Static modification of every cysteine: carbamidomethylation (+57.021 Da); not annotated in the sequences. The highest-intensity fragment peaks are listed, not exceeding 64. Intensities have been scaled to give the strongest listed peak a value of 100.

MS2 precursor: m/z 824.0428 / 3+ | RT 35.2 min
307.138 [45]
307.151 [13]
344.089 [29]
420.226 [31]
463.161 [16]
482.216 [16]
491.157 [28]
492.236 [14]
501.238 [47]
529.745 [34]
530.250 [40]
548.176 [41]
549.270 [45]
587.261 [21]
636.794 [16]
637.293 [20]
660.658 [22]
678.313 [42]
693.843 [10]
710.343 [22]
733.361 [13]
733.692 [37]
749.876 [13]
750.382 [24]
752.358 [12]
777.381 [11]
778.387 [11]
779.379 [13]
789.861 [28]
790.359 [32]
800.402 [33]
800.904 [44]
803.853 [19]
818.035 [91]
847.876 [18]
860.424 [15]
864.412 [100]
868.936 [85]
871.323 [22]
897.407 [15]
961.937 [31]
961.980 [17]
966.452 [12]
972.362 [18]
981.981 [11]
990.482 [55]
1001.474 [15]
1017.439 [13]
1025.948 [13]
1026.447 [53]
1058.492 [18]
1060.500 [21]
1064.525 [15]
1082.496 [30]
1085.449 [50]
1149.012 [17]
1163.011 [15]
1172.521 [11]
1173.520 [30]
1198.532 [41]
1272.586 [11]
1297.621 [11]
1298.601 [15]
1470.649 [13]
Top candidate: GEGWGSPQATAMVLNNLMYMTAK [0.60] or another sequence or form [0.40]
Neutral mass: 2469.107 Da
Interpreted peaks:
ion	m/z
y5^2	307.151
y13^2	750.382
y14^2	800.904
b12	1173.520
b13	1272.586

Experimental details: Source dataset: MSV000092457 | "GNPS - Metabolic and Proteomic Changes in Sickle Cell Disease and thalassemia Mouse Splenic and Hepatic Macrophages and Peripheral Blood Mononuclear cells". organism=Mus musculus. Experimental condition: material: spleen macrophages; health: beta-thalassemia; genotype: Hbbth3/+ (heterozygous beta1/beta2 globin deletion). Protein cleavage by trypsin. Run on timsTOF Pro 2.